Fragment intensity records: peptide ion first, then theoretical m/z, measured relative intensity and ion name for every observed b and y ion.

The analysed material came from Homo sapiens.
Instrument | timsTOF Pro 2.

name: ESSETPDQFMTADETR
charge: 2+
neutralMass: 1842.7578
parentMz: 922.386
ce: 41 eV
MZ: [276.167, 405.209, 433.157, 520.236, 534.204, 591.273, 692.321, 746.284, 823.361, 874.342, 970.430, 1021.411, 1098.488, 1152.451, 1213.515, 1253.499, 1310.568, 1324.536, 1411.616, 1439.563, 1540.658]
ab: [4497, 3884, 2697, 5214, 9999, 3706, 5864, 2734, 3022, 3237, 2697, 1942, 684, 1367, 2517, 1583, 3488, 1043, 1511, 1151, 1367]
ann: ["y2", "y3", "b4", "y4", "b5", "y5", "y6", "b7", "y7", "b8", "y8", "b9", "y9", "b10", "y10", "b11", "y11", "b12", "y12", "b13", "y13"]

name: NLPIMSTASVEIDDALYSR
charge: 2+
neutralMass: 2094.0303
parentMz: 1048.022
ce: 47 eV
MZ: [325.187, 438.271, 538.298, 569.312, 609.336, 828.428, 839.389, 915.460, 952.473, 1014.529, 1081.516, 1143.571, 1180.584, 1267.616, 1338.654, 1657.774]
ab: [6591, 5942, 6230, 3696, 5654, 3405, 3332, 4638, 6157, 1305, 9999, 3188, 4421, 2174, 6450, 652]
ann: ["b3", "b4", "y4", "b5", "y5", "b8", "y7", "b9", "y8", "b10", "y9", "b11", "y10", "y11", "y12", "y15"]

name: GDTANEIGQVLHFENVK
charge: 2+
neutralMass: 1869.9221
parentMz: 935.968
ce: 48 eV
MZ: [459.183, 588.226, 773.394, 1113.605, 1283.711, 1412.753]
ab: [9882, 5170, 9999, 7011, 5517, 4597]
ann: ["b5", "b6", "y6", "y9", "y11", "y12"]

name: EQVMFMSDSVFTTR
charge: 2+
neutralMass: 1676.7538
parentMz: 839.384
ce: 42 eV
MZ: [357.177, 377.214, 488.217, 524.283, 623.351, 635.286, 710.383, 766.326, 825.410, 853.358, 912.442, 968.385, 1043.483, 1190.551, 1321.592, 1420.660]
ab: [3667, 3088, 4787, 3474, 850, 3823, 5405, 1081, 4826, 2394, 9999, 3012, 8881, 3823, 1815, 2663]
ann: ["b3", "y3", "b4", "y4", "y5", "b5", "y6", "b6", "y7", "b7", "y8", "b8", "y9", "y10", "y11", "y12"]

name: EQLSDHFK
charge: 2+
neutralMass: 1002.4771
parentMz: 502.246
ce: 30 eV
MZ: [258.108, 294.181, 371.193, 431.240, 546.267, 573.251, 633.299, 746.383, 857.379, 874.442]
ab: [2524, 5707, 4575, 2208, 2966, 1734, 5898, 9999, 2051, 2776]
ann: ["b2", "y2", "b3", "y3", "y4", "b5", "y5", "y6", "b7", "y7"]

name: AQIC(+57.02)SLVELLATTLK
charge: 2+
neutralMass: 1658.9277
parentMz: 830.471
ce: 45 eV
MZ: [260.197, 361.245, 462.292, 473.218, 533.329, 560.250, 646.413, 673.334, 759.497, 888.540, 901.445, 987.608, 1100.693, 1187.725, 1347.755, 1460.839]
ab: [8896, 4331, 8266, 8422, 9213, 6064, 2834, 4724, 4724, 5746, 9999, 5195, 4016, 866, 4094, 5746]
ann: ["y2", "y3", "y4", "b4", "y5", "b5", "y6", "b6", "y7", "y8", "b8", "y9", "y10", "y11", "y12", "y13"]

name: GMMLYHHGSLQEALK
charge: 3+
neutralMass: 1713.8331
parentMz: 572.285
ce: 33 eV
MZ: [320.110, 433.194, 560.299, 698.373, 763.893, 845.473, 982.532]
ab: [9320, 5825, 9901, 9125, 9999, 3300, 4758]
ann: ["b3", "b4", "y10++", "y12++", "y13++", "y8", "y9"]

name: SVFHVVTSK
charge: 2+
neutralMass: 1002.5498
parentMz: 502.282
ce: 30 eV
MZ: [187.108, 434.261, 471.235, 533.329, 570.303, 669.372, 670.388, 770.420, 817.457, 857.452]
ab: [539, 5151, 3952, 8564, 9999, 4072, 4731, 3952, 5029, 2754]
ann: ["b2", "y4", "b4", "y5", "b5", "b6", "y6", "b7", "y7", "b8"]

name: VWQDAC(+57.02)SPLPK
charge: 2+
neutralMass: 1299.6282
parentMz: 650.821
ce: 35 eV
MZ: [286.155, 454.302, 529.241, 541.334, 701.365, 772.402, 887.429, 944.393, 1015.488]
ab: [9999, 4912, 7455, 6142, 3684, 5439, 8857, 2192, 1930]
ann: ["b2", "y4", "b4", "y5", "y6", "y7", "y8", "b8", "y9"]

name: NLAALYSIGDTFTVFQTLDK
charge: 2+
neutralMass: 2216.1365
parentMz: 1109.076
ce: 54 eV
MZ: [228.134, 299.171, 370.208, 375.224, 476.271, 483.293, 604.330, 646.356, 733.388, 751.398, 846.472, 850.467, 903.493, 951.515, 1018.520, 1098.583, 1119.568, 1199.631, 1266.636, 1314.658, 1371.679, 1466.753, 1484.763, 1571.795]
ab: [6391, 7343, 9999, 4367, 5507, 6201, 5317, 8798, 4240, 7719, 4558, 7909, 4809, 2215, 2658, 4682, 3859, 3986, 2595, 2025, 3672, 2405, 1393, 2973]
ann: ["b2", "b3", "b4", "y3", "y4", "b5", "y5", "b6", "b7", "y6", "b8", "y7", "b9", "y8", "b10", "y9", "b11", "y10", "b12", "y11", "y12", "b14", "y13", "y14"]

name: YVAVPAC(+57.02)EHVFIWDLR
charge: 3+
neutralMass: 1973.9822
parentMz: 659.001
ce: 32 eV
MZ: [263.139, 288.203, 334.176, 403.230, 425.235, 433.245, 543.298, 589.309, 687.835, 702.393, 723.353, 761.365, 771.880, 821.414, 849.462, 856.932, 906.467, 948.530, 1027.467, 1085.589, 1214.632, 1374.662]
ab: [3774, 2428, 3630, 2788, 1034, 865, 2788, 3269, 1394, 3364, 1634, 1322, 9999, 2284, 2380, 5600, 1418, 1778, 1346, 529, 721, 865]
ann: ["b2", "y2", "b3", "y3", "y6++", "b4", "y8++", "y4", "y10++", "y5", "y11++", "b7", "y12++", "y13++", "y6", "y14++", "y15++", "y7", "b9", "y8", "y9", "y10"]